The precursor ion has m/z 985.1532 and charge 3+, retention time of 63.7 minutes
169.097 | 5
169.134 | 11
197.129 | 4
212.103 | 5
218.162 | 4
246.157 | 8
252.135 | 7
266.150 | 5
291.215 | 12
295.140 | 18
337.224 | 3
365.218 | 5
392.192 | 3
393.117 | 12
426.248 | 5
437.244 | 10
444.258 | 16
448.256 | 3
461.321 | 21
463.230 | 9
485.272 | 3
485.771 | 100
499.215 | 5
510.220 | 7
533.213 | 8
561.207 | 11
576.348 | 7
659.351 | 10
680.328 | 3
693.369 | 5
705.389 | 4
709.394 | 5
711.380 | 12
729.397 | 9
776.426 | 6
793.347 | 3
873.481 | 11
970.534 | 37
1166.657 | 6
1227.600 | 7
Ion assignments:
- 485.771: y8(2+)
- 970.534: y8
- 461.321: y3
- 444.258: b3
- 711.380: b6-H2O
- 393.117: internal PNT(+79.97)
- 291.215: y1
- 169.134: internal PV-CO
- 561.207: internal PNT(+79.97)PA
- 873.481: y7
- 437.244: y7(2+)
- 729.397: b6
- 246.157: b1
- 1227.600: b11
- 510.220: internal PPAED
- 576.348: y4
- 1166.657: y10
- 776.426: y6
- 169.097: internal PA
- 499.215: internal PGDTQ
- 426.248: b3-H2O
- 365.218: internal PAPV
- 266.150: internal PAP
- 709.394: y13-H3PO4(2+)
- 212.103: internal PN
- 705.389: y5
- 197.129: internal PV
- 218.162: a1
Peptide: (+144.10)-TPTPSTPGDTQPNT(+79.97)PAPVPPAEDGIK(+144.10)
Probability correct: 95%
Formula: C120[13C]6H202N31[15N]2O46P; Mass error: +0.6 ppm; Share of listed intensity explained: 82%; Bond coverage: 12 of 25; Species: Homo sapiens; Order not shown by the fragments: P2-T3, P4-T6, P7-Q11, P12-A16, P17-V18, G24-I25

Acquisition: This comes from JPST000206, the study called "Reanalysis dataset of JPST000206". Derived from Homo sapiens. Quantitative phosphoproteomics comparing a metastatic clone of the colorectal cancer cell line HCT116 with its non-metastatic parent clone. Sample conditions: strain: HCT116; material: cells; extract: IMAC phosphopeptide enrichment; itraq mix: metastatic clone (116, 117) and non-metastatic parent clone (114, 115). The digesting enzyme was trypsin. Mass spectrometer used: LTQ Orbitrap Velos.